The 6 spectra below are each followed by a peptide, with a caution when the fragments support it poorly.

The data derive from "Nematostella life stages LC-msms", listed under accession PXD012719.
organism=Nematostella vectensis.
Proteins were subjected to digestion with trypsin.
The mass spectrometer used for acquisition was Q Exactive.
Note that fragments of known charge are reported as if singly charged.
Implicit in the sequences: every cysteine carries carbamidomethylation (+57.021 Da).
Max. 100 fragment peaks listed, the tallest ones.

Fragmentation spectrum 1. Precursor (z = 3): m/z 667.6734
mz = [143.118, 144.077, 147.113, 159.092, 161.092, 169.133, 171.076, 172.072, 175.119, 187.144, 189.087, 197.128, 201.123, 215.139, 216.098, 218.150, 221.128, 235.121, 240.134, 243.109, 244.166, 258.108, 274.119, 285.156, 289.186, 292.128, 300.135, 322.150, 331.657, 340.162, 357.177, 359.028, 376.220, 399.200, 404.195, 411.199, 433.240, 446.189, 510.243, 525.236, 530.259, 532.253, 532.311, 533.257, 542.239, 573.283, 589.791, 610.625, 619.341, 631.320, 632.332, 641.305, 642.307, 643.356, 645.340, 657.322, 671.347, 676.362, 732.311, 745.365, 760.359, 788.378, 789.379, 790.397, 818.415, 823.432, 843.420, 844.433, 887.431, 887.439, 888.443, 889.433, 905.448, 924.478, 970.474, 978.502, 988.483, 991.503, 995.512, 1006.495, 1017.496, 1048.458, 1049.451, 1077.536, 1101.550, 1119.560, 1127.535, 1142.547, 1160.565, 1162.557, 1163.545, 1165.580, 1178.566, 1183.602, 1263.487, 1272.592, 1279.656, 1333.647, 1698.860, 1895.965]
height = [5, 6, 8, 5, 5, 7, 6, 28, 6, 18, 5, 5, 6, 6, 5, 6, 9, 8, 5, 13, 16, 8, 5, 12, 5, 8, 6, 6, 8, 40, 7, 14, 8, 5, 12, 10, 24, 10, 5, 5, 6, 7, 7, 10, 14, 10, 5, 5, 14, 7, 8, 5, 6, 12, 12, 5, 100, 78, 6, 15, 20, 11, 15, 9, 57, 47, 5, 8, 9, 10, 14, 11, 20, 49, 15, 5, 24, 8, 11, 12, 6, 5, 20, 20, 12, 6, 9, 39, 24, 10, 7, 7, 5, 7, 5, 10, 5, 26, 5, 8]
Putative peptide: RGETQVFSTATFGSVGSAAK [high]
Modifications: none
Monoisotopic mass: 1999.9963 Da
Observed mass: 1999.998 Da
Explained peaks:
m/z 147.113: y1
m/z 218.150: y2
m/z 289.186: y3
m/z 376.220: y4
m/z 433.240: y5
m/z 532.311: y6
m/z 619.341: y7
m/z 676.362: y8
m/z 823.432: y9
m/z 924.478: y10
m/z 995.512: y11
m/z 1183.602: y13
m/z 671.347: b6
m/z 818.415: b7
m/z 905.448: b8
m/z 1006.495: b9
m/z 1077.536: b10
m/z 1178.566: b11
m/z 589.791: b11^2+
m/z 201.123: y2-17
m/z 1165.580: y13-18
m/z 657.322: y14-17^2+
m/z 887.439: b8-18
m/z 988.483: b9-18
m/z 530.259: b10-18^2+
m/z 1160.565: b11-18
m/z 643.356: a6
m/z 978.502: a9
m/z 161.092: ST-28 internal
m/z 171.076: ST-18 internal
m/z 189.087: ST internal
m/z 216.098: GSA internal
m/z 274.119: FGS-18 internal
m/z 292.128: FGS internal

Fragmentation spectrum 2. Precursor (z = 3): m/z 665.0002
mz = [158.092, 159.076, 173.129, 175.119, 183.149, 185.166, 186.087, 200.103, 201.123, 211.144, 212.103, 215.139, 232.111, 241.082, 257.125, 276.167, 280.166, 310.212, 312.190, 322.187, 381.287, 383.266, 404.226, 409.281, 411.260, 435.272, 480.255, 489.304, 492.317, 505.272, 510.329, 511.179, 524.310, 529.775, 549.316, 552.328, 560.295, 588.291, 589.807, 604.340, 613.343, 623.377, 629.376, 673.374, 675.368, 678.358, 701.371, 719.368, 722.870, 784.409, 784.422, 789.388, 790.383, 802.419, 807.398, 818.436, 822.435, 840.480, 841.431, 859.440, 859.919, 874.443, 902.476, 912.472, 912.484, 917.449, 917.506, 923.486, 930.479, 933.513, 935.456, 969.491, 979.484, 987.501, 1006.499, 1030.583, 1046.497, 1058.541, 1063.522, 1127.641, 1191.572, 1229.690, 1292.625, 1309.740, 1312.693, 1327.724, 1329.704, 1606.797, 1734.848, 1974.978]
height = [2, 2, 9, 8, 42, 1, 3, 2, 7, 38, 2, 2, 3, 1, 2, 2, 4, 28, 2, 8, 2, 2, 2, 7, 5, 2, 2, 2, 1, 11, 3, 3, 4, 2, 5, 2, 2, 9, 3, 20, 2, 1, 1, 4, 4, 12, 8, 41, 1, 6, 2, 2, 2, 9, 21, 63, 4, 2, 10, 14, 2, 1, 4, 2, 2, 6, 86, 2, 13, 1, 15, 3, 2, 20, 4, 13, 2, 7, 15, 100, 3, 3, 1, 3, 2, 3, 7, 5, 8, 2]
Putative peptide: RPGGGYLTGAGAQEENLFR [high]
Modifications: none
Monoisotopic mass: 1991.9813 Da
Observed mass: 1991.979 Da
Explained peaks:
m/z 175.119: y1
m/z 322.187: y2
m/z 435.272: y3
m/z 549.316: y4
m/z 678.358: y5
m/z 807.398: y6
m/z 935.456: y7
m/z 1006.499: y8
m/z 1063.522: y9
m/z 1191.572: y11
m/z 1292.625: y12
m/z 588.291: b6
m/z 701.371: b7
m/z 802.419: b8
m/z 859.440: b9
m/z 930.479: b10
m/z 987.501: b11
m/z 1058.541: b12
m/z 529.775: b12^2+
m/z 158.092: y1-17
m/z 789.388: y6-18
m/z 790.383: y6-17
m/z 917.449: y7-18
m/z 1046.497: y9-17
m/z 784.409: b8-18
m/z 841.431: b9-18
m/z 912.472: b10-18
m/z 969.491: b11-18
m/z 560.295: a6
m/z 186.087: GAG internal
m/z 200.103: AGA internal
m/z 212.103: PGG internal
m/z 257.125: GAQ internal

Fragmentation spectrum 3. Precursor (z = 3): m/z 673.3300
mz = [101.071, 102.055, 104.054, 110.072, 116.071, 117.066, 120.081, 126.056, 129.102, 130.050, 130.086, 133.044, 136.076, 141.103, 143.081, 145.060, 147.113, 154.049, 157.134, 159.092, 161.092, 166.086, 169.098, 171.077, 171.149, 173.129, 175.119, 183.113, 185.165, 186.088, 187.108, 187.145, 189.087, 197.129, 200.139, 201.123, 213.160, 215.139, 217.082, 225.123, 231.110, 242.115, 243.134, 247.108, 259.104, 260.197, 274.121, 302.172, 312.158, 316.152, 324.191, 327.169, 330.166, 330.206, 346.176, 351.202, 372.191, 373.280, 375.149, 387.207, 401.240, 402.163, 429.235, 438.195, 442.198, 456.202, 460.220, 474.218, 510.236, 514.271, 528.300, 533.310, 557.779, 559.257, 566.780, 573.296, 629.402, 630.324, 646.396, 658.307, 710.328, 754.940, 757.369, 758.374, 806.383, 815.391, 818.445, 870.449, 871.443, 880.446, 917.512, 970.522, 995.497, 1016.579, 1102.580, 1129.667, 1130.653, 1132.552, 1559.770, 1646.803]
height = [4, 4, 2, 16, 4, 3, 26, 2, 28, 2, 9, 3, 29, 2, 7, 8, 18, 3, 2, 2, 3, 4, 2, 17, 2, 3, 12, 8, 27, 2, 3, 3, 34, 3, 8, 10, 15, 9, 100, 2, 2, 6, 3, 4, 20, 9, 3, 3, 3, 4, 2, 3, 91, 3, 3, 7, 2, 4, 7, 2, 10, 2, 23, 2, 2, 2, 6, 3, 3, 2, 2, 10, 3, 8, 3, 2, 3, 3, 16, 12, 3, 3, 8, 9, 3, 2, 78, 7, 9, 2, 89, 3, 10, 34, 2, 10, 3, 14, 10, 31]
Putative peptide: SGNISGQELHTALAEMGFR [fairly high]
Modifications: none
Monoisotopic mass: 2016.9687 Da
Observed mass: 2016.968 Da
Explained peaks:
m/z 175.119: y1
m/z 710.328: y6
m/z 995.497: y9
m/z 1132.552: y10
m/z 566.780: y10^2+
m/z 1559.770: y14
m/z 1646.803: y15
m/z 880.446: y16^2+
m/z 145.060: b2
m/z 259.104: b3
m/z 372.191: b4
m/z 806.383: y7-17
m/z 557.779: y10-18^2+
m/z 815.391: y15-17^2+
m/z 871.443: y16-18^2+
m/z 442.198: b5-17
m/z 117.066: a2
m/z 231.110: a3
m/z 101.071: imm. Q
m/z 102.055: imm. E
m/z 104.054: imm. M
m/z 110.072: imm. H
m/z 120.081: imm. F

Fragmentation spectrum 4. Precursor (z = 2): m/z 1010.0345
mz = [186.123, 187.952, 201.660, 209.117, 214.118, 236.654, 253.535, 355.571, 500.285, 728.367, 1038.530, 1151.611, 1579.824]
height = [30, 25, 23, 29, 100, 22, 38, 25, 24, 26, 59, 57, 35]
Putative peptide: NVVQNEALIAMTVMASTVK [low]
Observed mass: 2018.054 Da
Explained peaks:
m/z 1038.530: y10
m/z 1151.611: y11
m/z 214.118: b2
m/z 186.123: a2

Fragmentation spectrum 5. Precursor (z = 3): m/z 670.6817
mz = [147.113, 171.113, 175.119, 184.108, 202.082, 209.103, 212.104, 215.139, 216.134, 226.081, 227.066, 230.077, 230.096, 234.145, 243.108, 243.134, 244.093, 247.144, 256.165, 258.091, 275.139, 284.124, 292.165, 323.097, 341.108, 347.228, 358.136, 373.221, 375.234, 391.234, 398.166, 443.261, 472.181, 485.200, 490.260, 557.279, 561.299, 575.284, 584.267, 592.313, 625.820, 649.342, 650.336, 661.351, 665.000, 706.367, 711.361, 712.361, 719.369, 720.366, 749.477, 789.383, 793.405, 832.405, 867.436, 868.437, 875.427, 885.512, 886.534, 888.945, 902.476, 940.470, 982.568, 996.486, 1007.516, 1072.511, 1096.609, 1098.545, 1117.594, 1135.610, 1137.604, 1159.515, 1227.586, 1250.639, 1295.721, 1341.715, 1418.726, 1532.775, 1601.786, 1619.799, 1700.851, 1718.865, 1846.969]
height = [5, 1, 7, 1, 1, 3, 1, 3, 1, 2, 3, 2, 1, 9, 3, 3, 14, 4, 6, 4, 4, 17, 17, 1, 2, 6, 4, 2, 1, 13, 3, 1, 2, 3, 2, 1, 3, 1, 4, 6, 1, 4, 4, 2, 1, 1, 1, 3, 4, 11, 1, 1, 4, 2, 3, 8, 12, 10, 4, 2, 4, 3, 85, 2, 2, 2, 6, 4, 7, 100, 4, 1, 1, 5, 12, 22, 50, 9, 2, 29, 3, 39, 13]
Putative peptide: YKVSNPADPSSDRFVLSK [high]
Modifications: none
Monoisotopic mass: 2009.0218 Da
Observed mass: 2009.023 Da
Explained peaks:
m/z 147.113: y1
m/z 234.145: y2
m/z 347.228: y3
m/z 749.477: y6
m/z 375.234: y6^2+
m/z 1135.610: y10
m/z 1250.639: y11
m/z 625.820: y11^2+
m/z 1418.726: y13
m/z 1532.775: y14
m/z 1619.799: y15
m/z 1718.865: y16
m/z 1846.969: y17
m/z 292.165: b2
m/z 391.234: b3
m/z 592.313: b5
m/z 875.427: b8
m/z 832.405: b15^2+
m/z 888.945: b16^2+
m/z 216.134: y2-18
m/z 215.139: y4-17^2+
m/z 1117.594: y10-18
m/z 1601.786: y15-18
m/z 1700.851: y16-18
m/z 275.139: b2-17
m/z 373.221: b3-18
m/z 575.284: b5-17
m/z 665.000: p-17^3+
m/z 184.108: NP-28 internal
m/z 202.082: SN internal
m/z 212.104: NP internal
m/z 247.144: FV internal
m/z 284.124: PAD internal
m/z 398.166: NPAD internal

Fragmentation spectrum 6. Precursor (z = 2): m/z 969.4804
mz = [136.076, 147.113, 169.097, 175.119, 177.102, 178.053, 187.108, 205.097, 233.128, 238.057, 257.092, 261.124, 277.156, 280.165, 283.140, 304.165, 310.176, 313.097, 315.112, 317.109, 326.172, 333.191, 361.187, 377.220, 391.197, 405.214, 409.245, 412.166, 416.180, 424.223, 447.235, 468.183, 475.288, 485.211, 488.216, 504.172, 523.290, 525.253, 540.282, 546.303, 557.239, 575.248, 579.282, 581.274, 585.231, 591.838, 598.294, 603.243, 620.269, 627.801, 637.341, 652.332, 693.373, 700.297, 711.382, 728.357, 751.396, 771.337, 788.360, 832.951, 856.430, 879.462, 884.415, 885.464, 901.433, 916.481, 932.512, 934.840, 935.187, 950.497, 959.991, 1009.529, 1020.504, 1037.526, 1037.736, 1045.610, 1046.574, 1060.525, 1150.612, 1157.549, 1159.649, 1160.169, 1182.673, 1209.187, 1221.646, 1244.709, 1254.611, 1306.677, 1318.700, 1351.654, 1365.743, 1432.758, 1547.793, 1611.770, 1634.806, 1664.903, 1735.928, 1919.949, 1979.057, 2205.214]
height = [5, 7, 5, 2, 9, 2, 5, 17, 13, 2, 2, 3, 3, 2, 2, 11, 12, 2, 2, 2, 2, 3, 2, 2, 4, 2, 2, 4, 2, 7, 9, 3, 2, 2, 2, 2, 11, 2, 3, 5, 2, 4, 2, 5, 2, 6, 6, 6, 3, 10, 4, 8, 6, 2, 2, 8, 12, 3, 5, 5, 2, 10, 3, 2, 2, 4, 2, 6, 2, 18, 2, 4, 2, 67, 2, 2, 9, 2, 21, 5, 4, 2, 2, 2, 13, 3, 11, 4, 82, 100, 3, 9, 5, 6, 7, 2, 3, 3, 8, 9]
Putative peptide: GFVSDNPAISAQVENVYK [high]
Modifications: none
Monoisotopic mass: 1936.9531 Da
Observed mass: 1936.946 Da
Explained peaks:
m/z 147.113: y1
m/z 310.176: y2
m/z 409.245: y3
m/z 523.290: y4
m/z 652.332: y5
m/z 751.396: y6
m/z 879.462: y7
m/z 950.497: y8
m/z 1037.526: y9
m/z 1150.612: y10
m/z 1221.646: y11
m/z 1318.700: y12
m/z 1432.758: y13
m/z 1547.793: y14
m/z 1634.806: y15
m/z 205.097: b2
m/z 304.165: b3
m/z 391.197: b4
m/z 620.269: b6
m/z 788.360: b8
m/z 901.433: b9
m/z 1020.504: y9-17
m/z 488.216: b5-18
m/z 603.243: b6-17
m/z 700.297: b7-17
m/z 771.337: b8-17
m/z 884.415: b9-17
m/z 1611.770: b16-17
m/z 177.102: a2
m/z 169.097: PA internal
m/z 187.108: VS internal
m/z 283.140: NPA internal
m/z 317.109: SDN internal
m/z 416.180: VSDN internal
m/z 136.076: imm. Y